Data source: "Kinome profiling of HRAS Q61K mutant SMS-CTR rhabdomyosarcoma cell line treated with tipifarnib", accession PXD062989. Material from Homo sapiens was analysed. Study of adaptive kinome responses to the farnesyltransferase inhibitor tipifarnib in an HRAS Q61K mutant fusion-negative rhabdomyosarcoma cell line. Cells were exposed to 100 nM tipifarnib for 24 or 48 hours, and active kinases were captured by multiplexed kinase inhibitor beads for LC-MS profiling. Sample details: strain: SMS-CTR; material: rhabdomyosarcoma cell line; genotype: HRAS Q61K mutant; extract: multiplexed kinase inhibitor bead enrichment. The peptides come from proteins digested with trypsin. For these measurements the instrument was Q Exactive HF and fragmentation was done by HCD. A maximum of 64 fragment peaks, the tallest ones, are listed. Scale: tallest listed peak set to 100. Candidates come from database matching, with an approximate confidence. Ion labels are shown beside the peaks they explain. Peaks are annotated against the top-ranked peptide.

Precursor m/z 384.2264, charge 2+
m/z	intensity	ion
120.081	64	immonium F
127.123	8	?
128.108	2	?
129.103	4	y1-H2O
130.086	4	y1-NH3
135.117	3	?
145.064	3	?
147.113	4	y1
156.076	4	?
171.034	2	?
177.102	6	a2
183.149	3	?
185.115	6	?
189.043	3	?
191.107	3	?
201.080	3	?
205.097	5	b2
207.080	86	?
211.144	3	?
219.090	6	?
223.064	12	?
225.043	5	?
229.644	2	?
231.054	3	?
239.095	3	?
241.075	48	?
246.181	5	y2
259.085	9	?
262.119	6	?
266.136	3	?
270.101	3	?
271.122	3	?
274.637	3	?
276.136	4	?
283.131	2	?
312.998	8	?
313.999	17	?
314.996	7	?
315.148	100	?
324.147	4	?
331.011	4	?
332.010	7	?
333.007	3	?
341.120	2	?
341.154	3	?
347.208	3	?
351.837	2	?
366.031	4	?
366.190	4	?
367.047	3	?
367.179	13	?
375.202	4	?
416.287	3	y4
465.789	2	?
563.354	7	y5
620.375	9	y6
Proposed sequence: FGFGLVK
Probability correct: 75%